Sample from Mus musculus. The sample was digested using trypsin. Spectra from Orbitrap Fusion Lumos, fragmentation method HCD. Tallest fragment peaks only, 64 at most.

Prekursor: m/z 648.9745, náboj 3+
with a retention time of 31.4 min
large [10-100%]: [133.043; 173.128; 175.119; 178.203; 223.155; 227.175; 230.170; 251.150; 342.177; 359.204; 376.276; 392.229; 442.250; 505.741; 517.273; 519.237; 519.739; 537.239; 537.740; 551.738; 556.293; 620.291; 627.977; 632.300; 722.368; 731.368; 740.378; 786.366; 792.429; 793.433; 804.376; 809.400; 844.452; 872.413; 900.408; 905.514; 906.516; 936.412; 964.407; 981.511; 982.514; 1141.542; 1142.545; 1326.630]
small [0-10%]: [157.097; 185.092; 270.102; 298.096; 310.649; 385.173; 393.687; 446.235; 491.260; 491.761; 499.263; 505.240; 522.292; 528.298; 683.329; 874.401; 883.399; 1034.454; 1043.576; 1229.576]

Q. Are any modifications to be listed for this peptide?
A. Reportable modification: yes; a TMT 6/10/11-plex tag on the N-terminus, oxidation on M1 and carbamidomethylation on C6.

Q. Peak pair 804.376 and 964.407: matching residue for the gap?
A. Gap 160.031: cysteine (C) with carbamidomethylation, residue mass 160.031.

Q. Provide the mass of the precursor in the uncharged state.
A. A neutral mass of 1943.902 Da follows from (m/z − 1.00728) × 3.

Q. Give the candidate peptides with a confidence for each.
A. (tmt)-M(ox)ENPSC(cam)HLVDASPSR (high)

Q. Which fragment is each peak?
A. {"133.043": "imm. C(cam)", "157.097": "PS-CO internal", "175.119": "y1", "185.092": "PS internal", "223.155": "HL-CO internal", "230.170": "tag ion", "251.150": "HL internal", "270.102": "C(cam)H-CO internal", "298.096": "C(cam)H internal", "342.177": "y3-NH3", "359.204": "y3", "442.250": "b2-CH4SO", "446.235": "y4", "491.260": "y9^2+", "491.761": "y9^2+ isotope", "499.263": "y5-H2O", "517.273": "y5", "556.293": "b3-CH4SO", "620.291": "b3", "632.300": "y6", "731.368": "y7", "740.378": "b5-CH4SO", "786.366": "b5-H2O", "804.376": "b5", "844.452": "y8", "900.408": "b6-CH4SO", "936.412": "a6", "964.407": "b6", "981.511": "y9", "982.514": "y9 isotope", "1141.542": "y10", "1142.545": "y10 isotope"}

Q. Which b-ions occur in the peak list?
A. b3, b5 and b6.

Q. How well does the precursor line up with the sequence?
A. Calculated m/z 648.9750 implies an error of -0.8 ppm.

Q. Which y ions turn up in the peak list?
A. y1, y3, y4, y5, y6, y7, y8, y9 and y10.